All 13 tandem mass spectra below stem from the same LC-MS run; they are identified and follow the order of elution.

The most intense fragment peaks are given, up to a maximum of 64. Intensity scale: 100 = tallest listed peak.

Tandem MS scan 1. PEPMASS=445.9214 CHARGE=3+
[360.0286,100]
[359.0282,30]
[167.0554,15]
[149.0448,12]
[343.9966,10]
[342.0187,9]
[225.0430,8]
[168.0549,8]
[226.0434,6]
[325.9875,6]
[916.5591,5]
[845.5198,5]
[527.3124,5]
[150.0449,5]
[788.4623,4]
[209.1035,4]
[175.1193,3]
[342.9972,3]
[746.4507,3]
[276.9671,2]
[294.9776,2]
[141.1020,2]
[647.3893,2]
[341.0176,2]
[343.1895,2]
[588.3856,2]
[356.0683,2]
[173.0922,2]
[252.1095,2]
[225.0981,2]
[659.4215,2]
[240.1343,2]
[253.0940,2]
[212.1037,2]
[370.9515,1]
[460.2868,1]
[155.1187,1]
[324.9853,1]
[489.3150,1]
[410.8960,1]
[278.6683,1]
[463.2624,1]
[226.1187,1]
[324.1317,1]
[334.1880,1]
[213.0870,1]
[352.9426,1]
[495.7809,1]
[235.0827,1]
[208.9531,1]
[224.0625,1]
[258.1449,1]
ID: APNHAVVSRKEK - probable
Ions assigned: 647.3893 = y5, 746.4507 = y6, 845.5198 = y7, 916.5591 = y8, 527.3124 = y9^2+, 258.1449 = y2-18, 141.1020 = a2

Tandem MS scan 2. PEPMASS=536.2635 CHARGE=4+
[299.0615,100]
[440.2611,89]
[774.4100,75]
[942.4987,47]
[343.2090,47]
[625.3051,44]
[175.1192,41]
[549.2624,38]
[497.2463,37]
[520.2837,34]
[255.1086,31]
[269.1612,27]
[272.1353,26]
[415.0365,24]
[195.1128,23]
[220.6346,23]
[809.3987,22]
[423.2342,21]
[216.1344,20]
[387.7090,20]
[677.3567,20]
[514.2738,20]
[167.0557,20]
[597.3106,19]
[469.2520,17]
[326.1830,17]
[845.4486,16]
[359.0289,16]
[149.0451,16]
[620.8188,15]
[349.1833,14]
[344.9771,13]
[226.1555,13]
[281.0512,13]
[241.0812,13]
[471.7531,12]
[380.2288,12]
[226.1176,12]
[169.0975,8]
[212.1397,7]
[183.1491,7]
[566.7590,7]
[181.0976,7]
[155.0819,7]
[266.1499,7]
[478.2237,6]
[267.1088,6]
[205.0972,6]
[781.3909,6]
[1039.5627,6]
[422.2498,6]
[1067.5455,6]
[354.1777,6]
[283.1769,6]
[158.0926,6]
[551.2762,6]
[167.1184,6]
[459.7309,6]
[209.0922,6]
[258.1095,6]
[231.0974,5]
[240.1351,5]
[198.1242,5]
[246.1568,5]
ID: DRPGAQPSHEGSKEEPPPAR - confident
Ions assigned: 175.1192 = y1, 246.1568 = y2, 343.2090 = y3, 440.2611 = y4, 220.6346 = y4^2+, 269.1612 = y5^2+, 1067.5455 = y10, 272.1353 = b2, 497.2463 = b5, 625.3051 = b6, 566.7590 = b11^2+, 158.0926 = y1-17, 326.1830 = y3-17, 422.2498 = y4-18, 423.2342 = y4-17, 520.2837 = y5-17, 255.1086 = b2-17, 205.0972 = b4-17^2+, 469.2520 = a5, 597.3106 = a6, 155.0819 = int. PG, 167.1184 = int. PP-28, 169.0975 = int. PA, 195.1128 = int. PP, 198.1242 = int. QP-28, 216.1344 = int. SK, 226.1176 = int. QP, 266.1499 = int. PPA, 267.1088 = int. HE, 354.1777 = int. PGAQ

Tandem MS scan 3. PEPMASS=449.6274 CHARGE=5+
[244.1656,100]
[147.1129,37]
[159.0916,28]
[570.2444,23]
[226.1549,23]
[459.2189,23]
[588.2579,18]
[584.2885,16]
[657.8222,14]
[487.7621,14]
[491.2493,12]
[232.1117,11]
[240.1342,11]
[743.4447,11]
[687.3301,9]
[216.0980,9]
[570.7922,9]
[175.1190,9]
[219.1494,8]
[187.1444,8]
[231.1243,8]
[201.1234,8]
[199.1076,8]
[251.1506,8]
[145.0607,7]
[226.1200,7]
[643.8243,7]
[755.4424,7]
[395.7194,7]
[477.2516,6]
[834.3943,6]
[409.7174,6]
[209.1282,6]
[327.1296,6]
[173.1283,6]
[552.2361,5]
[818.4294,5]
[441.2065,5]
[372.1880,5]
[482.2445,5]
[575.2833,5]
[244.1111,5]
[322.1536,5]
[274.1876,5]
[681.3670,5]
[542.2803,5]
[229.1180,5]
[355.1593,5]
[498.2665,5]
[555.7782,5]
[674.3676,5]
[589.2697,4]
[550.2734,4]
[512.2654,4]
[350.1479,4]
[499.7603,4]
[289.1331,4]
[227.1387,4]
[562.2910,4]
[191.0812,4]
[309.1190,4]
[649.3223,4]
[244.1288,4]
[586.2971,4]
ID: GSGTKHLHYWFVESQKDPK - probable
Ions assigned: 147.1129 = y1, 244.1656 = y2, 145.0607 = b2, 681.3670 = b7, 818.4294 = b8, 409.7174 = b8^2+, 491.2493 = b9^2+, 584.2885 = b10^2+, 657.8222 = b11^2+, 226.1549 = y2-18, 227.1387 = y2-17, 550.2734 = b6-18, 482.2445 = b9-18^2+, 575.2833 = b10-18^2+, 372.1880 = int. QKD, 459.2189 = int. SQKD, 159.0916 = Imm-W

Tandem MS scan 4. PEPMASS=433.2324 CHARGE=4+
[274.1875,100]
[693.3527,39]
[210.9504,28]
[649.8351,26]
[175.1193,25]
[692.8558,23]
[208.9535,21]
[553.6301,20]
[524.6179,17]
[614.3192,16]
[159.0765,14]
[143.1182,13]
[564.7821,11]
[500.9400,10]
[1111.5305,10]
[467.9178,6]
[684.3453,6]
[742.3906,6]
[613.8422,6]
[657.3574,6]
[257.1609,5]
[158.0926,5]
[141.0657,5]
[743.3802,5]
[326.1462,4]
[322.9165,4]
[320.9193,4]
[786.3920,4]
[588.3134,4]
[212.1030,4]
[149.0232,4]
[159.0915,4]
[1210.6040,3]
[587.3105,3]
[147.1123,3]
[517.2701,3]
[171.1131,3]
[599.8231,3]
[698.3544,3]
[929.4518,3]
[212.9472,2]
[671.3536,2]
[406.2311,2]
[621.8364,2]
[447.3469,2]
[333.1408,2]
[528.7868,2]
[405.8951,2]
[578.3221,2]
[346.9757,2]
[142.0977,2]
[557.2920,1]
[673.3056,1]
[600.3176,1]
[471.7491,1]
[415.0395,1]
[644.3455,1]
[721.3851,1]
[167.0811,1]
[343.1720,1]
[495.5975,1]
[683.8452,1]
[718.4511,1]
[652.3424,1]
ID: ASAVGERLWSRQDVR - confident
Ions assigned: 175.1193 = y1, 274.1875 = y2, 517.2701 = y4, 405.8951 = y9^3+, 467.9178 = y11^3+, 500.9400 = y12^3+, 524.6179 = y13^3+, 553.6301 = y14^3+, 159.0765 = b2, 671.3536 = b7, 158.0926 = y1-17, 257.1609 = y2-17, 742.3906 = y6-18, 743.3802 = y6-17, 929.4518 = y7-17, 599.8231 = y9-17^2+, 692.8558 = y11-17^2+, 141.0657 = b2-18, 212.1030 = b3-18, 143.1182 = int. AV-28, 171.1131 = int. AV, 343.1720 = int. GER, 159.0915 = Imm-W, 406.2311 = y9^3+ M+1

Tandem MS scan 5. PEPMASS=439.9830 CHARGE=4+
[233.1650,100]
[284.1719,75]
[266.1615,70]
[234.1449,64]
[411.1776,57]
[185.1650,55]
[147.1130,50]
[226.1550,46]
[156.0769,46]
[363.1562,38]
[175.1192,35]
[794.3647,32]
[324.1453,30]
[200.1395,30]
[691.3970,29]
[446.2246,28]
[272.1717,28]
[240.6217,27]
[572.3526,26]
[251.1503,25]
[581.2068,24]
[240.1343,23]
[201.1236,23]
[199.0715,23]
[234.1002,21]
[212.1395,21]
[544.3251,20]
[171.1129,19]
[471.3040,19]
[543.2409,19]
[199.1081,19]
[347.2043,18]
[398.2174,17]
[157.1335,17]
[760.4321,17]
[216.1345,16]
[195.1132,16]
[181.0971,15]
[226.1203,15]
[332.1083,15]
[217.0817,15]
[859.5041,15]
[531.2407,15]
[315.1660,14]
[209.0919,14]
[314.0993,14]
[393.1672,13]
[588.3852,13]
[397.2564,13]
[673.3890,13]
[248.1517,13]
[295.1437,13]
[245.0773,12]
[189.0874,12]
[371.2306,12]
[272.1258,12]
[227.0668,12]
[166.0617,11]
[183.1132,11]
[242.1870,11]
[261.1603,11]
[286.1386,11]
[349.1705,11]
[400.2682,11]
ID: FIAKDTDM(+15.99)KFFIHK - probable
Ions assigned: 147.1130 = y1, 284.1719 = y2, 397.2564 = y3, 544.3251 = y4, 691.3970 = y5, 261.1603 = b2, 266.1615 = y2-18, 233.1650 = a2

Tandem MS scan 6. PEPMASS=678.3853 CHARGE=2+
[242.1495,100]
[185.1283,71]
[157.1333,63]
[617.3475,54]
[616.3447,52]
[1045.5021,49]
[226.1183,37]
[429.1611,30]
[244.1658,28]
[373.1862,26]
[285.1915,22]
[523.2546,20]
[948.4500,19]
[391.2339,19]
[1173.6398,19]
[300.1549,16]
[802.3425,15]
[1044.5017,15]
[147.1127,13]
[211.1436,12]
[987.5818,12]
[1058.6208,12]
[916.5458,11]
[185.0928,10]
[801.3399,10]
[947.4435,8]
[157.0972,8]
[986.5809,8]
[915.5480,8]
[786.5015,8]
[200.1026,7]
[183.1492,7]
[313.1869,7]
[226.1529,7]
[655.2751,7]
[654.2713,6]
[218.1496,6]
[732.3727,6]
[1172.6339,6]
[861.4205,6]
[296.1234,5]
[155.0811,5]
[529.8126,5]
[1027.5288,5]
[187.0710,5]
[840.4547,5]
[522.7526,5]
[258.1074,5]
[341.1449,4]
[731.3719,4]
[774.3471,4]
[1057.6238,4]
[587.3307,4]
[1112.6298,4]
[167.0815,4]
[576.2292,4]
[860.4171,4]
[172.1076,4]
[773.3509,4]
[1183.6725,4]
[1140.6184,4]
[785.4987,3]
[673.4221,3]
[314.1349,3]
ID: ALDAAELQRGLAK - probable
Ions assigned: 147.1127 = y1, 218.1496 = y2, 785.4987 = y7, 185.1283 = b2, 300.1549 = b3, 157.1333 = a2
Apparently also in the isolation window: LAGAPSEDPQFPK/2 at m/z 678.84, with 242.1495 = b3, 244.1658 = y2, 313.1869 = b4, 391.2339 = y3, 616.3447 = y5, 731.3719 = y6, 860.4171 = y7, 947.4435 = y8, 1044.5017 = y9

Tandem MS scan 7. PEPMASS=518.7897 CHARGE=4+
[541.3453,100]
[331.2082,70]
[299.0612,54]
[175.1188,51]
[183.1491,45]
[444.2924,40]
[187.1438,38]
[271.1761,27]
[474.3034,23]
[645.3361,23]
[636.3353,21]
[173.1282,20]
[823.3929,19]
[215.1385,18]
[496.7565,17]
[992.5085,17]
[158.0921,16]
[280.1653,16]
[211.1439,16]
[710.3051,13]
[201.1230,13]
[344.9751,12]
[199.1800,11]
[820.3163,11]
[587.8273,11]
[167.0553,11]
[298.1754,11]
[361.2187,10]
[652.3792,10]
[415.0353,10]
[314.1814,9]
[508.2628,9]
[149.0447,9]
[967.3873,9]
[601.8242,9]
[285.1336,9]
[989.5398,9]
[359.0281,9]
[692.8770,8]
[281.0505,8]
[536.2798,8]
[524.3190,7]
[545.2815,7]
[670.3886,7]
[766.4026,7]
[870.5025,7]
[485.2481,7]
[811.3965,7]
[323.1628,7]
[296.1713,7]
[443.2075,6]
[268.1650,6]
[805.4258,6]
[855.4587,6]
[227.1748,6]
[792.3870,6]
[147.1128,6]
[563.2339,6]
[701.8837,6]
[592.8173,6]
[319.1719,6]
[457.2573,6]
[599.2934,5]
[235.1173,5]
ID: VTFHNKGAHPLSIEPIGVR - confident
Ions assigned: 175.1188 = y1, 331.2082 = y3, 444.2924 = y4, 541.3453 = y5, 271.1761 = y5^2+, 670.3886 = y6, 870.5025 = y8, 201.1230 = b2, 485.2481 = b4, 599.2934 = b5, 992.5085 = b9, 496.7565 = b9^2+, 545.2815 = b10^2+, 601.8242 = b11^2+, 645.3361 = b12^2+, 701.8837 = b13^2+, 766.4026 = b14^2+, 158.0921 = y1-17, 314.1814 = y3-17, 524.3190 = y5-17, 652.3792 = y6-18, 536.2798 = b10-18^2+, 592.8173 = b11-18^2+, 636.3353 = b12-18^2+, 692.8770 = b13-18^2+, 173.1282 = a2, 457.2573 = a4, 183.1491 = int. PL-28, 211.1439 = int. PL, 235.1173 = int. HP, 268.1650 = int. PIG, 280.1653 = int. PLS-18, 285.1336 = int. FH, 298.1754 = int. PLS

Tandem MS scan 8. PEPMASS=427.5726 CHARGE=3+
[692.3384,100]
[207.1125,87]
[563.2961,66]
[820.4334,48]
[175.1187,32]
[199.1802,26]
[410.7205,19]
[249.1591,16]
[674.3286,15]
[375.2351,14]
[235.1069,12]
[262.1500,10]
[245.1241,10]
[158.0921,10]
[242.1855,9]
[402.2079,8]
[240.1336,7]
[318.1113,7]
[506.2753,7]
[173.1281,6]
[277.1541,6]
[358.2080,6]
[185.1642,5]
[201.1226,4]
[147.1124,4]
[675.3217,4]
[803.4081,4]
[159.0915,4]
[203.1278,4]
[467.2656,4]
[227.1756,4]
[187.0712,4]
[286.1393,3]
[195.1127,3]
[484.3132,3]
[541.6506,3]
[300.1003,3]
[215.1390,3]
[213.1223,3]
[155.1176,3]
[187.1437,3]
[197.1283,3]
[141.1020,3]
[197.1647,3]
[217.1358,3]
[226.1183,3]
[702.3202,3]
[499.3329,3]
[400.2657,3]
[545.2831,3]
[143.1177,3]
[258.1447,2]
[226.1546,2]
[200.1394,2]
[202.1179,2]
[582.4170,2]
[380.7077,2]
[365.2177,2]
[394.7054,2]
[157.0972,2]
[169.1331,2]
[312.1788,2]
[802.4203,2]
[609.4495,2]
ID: AYLLKEGMLSR - confident
Ions assigned: 175.1187 = y1, 262.1500 = y2, 375.2351 = y3, 506.2753 = y4, 563.2961 = y5, 692.3384 = y6, 820.4334 = y7, 410.7205 = y7^2+, 467.2656 = y8^2+, 235.1069 = b2, 158.0921 = y1-17, 245.1241 = y2-17, 358.2080 = y3-17, 545.2831 = y5-18, 674.3286 = y6-18, 802.4203 = y7-18, 803.4081 = y7-17, 402.2079 = y7-17^2+, 207.1125 = a2, 173.1281 = int. LS-28, 187.0712 = int. EG, 199.1802 = int. LL-28, 201.1226 = int. LS, 227.1756 = int. LL, 240.1336 = int. KE-18, 242.1855 = int. LK, 249.1591 = int. YL-28, 258.1447 = int. KE, 277.1541 = int. YL, 300.1003 = int. EGM-18, 318.1113 = int. EGM, 484.3132 = int. LLKE

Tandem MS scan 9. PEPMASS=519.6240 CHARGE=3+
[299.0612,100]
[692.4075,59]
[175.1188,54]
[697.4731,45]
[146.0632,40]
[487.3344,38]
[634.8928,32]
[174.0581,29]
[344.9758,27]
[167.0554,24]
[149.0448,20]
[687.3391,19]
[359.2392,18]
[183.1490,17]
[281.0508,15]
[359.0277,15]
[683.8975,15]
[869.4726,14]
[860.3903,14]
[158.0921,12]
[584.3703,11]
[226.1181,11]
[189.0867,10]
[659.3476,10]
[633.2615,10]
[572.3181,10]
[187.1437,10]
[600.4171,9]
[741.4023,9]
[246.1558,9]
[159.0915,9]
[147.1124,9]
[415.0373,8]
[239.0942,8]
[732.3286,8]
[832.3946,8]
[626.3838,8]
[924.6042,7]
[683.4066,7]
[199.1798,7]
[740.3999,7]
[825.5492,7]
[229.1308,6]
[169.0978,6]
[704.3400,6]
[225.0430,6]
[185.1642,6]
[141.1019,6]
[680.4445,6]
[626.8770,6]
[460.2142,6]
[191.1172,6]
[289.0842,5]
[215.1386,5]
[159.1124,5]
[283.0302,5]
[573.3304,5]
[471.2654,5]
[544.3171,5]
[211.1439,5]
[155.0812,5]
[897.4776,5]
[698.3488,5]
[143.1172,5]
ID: VVKLENGEVETIAR - probable
Ions assigned: 175.1188 = y1, 246.1558 = y2, 359.2392 = y3, 683.4066 = b6, 869.4726 = b8, 158.0921 = y1-17, 229.1308 = y2-17

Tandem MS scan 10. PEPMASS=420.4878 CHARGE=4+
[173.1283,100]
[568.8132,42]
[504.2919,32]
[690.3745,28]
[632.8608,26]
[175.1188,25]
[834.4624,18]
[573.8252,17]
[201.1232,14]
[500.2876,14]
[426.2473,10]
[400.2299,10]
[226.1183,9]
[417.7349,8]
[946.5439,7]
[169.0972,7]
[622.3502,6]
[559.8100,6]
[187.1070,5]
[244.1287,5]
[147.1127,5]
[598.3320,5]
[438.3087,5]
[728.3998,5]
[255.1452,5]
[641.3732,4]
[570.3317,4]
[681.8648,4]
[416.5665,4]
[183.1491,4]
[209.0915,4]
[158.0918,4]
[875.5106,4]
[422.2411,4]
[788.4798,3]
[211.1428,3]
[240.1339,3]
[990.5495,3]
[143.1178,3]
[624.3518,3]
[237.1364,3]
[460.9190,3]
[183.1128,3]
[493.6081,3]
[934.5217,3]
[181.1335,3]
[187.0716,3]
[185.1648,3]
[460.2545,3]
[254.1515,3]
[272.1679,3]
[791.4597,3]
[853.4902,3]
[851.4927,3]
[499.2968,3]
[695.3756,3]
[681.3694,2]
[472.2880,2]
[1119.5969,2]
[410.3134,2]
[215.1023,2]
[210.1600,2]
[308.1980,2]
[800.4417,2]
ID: SIVDKEGVPRFYIR - confident
Ions assigned: 175.1188 = y1, 598.3320 = y4, 851.4927 = y6, 426.2473 = y6^2+, 504.2919 = y8^2+, 568.8132 = y9^2+, 632.8608 = y10^2+, 422.2411 = y10^3+, 690.3745 = y11^2+, 493.6081 = y12^3+, 201.1232 = b2, 158.0918 = y1-17, 834.4624 = y6-17, 417.7349 = y6-17^2+, 990.5495 = y8-17, 1119.5969 = y9-17, 559.8100 = y9-18^2+, 624.3518 = y10-17^2+, 681.3694 = y11-18^2+, 681.8648 = y11-17^2+, 183.1128 = b2-18, 173.1283 = a2, 187.0716 = int. EG, 187.1070 = int. VD-28, 215.1023 = int. VD, 244.1287 = int. DK, 254.1515 = int. GVP

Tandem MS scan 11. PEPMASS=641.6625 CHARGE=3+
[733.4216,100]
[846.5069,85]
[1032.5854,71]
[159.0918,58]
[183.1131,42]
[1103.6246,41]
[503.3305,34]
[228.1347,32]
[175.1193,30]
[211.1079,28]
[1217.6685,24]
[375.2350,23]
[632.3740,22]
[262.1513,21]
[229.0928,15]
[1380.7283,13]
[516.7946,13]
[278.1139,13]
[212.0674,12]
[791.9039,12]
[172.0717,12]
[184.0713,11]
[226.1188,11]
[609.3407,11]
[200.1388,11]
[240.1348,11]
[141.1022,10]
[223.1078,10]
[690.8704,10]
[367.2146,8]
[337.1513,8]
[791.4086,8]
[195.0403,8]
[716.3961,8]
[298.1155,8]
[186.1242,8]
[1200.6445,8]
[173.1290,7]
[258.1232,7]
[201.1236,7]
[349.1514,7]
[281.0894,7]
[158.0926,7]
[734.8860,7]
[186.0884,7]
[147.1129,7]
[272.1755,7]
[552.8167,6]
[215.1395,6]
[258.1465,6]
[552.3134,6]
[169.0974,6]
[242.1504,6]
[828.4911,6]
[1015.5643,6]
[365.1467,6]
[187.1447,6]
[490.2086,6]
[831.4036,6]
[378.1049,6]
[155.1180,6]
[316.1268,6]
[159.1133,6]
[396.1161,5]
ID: LNNGGSYNAWITEKLSR - confident
Ions assigned: 175.1193 = y1, 262.1513 = y2, 375.2350 = y3, 503.3305 = y4, 632.3740 = y5, 733.4216 = y6, 367.2146 = y6^2+, 846.5069 = y7, 1032.5854 = y8, 516.7946 = y8^2+, 1103.6246 = y9, 552.3134 = y9^2+, 1217.6685 = y10, 609.3407 = y10^2+, 1380.7283 = y11, 690.8704 = y11^2+, 791.4086 = y14^2+, 228.1347 = b2, 158.0926 = y1-17, 716.3961 = y6-17, 828.4911 = y7-18, 1015.5643 = y8-17, 1200.6445 = y10-17, 211.1079 = b2-17, 200.1388 = a2, 172.0717 = int. NG, 173.1290 = int. LS-28, 183.1131 = int. LS-18, 186.0884 = int. NA, 187.1447 = int. IT-28, 201.1236 = int. LS, 215.1395 = int. IT, 229.0928 = int. NN, 240.1348 = int. EK-18, 258.1232 = int. AW, 258.1465 = int. EK, 278.1139 = int. YN, 316.1268 = int. NGGS, 349.1514 = int. YNA, 365.1467 = int. SYN, 159.0918 = Imm-W, 552.8167 = y9^2+ M+1, 791.9039 = y14^2+ M+1

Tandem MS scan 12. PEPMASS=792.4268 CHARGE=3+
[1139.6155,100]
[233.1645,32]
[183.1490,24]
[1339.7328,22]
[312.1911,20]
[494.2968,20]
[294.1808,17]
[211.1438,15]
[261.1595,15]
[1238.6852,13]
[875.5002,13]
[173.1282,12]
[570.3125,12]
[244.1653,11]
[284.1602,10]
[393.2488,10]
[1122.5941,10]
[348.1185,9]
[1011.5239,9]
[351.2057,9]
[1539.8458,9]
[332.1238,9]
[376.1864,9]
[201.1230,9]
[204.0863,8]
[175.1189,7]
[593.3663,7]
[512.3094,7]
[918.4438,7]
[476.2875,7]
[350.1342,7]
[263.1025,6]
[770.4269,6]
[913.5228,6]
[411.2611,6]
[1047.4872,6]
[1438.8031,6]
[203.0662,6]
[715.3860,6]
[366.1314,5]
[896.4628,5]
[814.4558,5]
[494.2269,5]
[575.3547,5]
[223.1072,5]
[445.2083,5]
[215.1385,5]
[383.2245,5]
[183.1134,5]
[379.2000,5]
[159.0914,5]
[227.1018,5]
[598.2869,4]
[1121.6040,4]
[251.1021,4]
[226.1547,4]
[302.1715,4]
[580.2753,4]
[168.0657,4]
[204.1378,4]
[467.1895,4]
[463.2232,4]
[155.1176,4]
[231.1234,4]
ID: LFDSYPITVTVPEVVSRNNPK - confident
Ions assigned: 244.1653 = y2, 715.3860 = y6, 814.4558 = y7, 913.5228 = y8, 1139.6155 = y10, 570.3125 = y10^2+, 1238.6852 = y11, 1339.7328 = y12, 1438.8031 = y13, 1539.8458 = y14, 770.4269 = y14^2+, 875.5002 = y16^2+, 261.1595 = b2, 376.1864 = b3, 463.2232 = b4, 226.1547 = y2-18, 1121.6040 = y10-18, 1122.5941 = y10-17, 445.2083 = b4-18, 233.1645 = a2, 173.1282 = int. TV-28, 183.1134 = int. TV-18, 183.1490 = int. PI-28, 201.1230 = int. TV, 203.0662 = int. DS, 211.1438 = int. PI, 215.1385 = int. IT, 223.1072 = int. SY-28, 227.1018 = int. PE, 251.1021 = int. SY, 263.1025 = int. FD, 284.1602 = int. TVT-18, 294.1808 = int. PIT-18, 302.1715 = int. TVT, 312.1911 = int. PIT, 332.1238 = int. FDS-18, 348.1185 = int. DSY-18, 350.1342 = int. FDS, 366.1314 = int. DSY, 411.2611 = int. PITV, 512.3094 = int. PITVT

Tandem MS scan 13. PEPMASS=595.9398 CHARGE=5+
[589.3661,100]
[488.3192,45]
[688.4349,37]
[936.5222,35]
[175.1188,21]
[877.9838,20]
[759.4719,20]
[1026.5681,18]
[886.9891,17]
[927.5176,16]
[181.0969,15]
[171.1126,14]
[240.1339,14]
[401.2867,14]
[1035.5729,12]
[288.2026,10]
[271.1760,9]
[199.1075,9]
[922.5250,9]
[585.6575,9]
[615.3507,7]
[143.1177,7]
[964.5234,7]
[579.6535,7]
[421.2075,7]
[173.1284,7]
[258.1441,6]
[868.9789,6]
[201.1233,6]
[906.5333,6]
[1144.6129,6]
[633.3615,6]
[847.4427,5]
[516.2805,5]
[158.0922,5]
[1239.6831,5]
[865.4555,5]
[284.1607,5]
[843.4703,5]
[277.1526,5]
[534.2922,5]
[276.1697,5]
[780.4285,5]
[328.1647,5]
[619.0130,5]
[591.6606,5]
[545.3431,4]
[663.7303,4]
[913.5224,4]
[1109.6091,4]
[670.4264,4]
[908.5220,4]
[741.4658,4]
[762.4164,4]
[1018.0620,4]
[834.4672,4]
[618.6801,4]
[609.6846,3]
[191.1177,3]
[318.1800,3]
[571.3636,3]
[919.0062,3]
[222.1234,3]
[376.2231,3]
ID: EKYLVFKPLREPGQSVPTFAVTSLLR - confident
Ions assigned: 175.1188 = y1, 288.2026 = y2, 401.2867 = y3, 488.3192 = y4, 589.3661 = y5, 688.4349 = y6, 759.4719 = y7, 906.5333 = y8, 258.1441 = b2, 421.2075 = b3, 534.2922 = b4, 633.3615 = b5, 780.4285 = b6, 908.5220 = b7, 843.4703 = b14^2+, 886.9891 = b15^2+, 591.6606 = b15^3+, 936.5222 = b16^2+, 1035.5729 = b18^2+, 158.0922 = y1-17, 271.1760 = y2-17, 670.4264 = y6-18, 741.4658 = y7-18, 240.1339 = b2-18, 516.2805 = b4-18, 615.3507 = b5-18, 762.4164 = b6-18, 834.4672 = b14-18^2+, 877.9838 = b15-18^2+, 927.5176 = b16-18^2+, 1026.5681 = b18-18^2+, 143.1177 = int. AV-28, 171.1126 = int. AV, 173.1284 = int. VT-28, 181.0969 = int. PT-18, 199.1075 = int. PT, 201.1233 = int. VT, 276.1697 = int. FK, 277.1526 = int. YL, 284.1607 = int. SVP, 318.1800 = int. FAV, 376.2231 = int. YLV

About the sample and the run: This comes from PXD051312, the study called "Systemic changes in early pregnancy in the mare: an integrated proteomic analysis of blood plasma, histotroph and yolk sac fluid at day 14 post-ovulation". Derived from Equus caballus. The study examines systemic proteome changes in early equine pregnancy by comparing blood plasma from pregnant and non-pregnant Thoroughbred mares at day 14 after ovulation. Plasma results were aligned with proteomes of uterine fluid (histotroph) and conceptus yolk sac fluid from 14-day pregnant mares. The proteins underwent trypsin digestion. Fragmentation = HCD.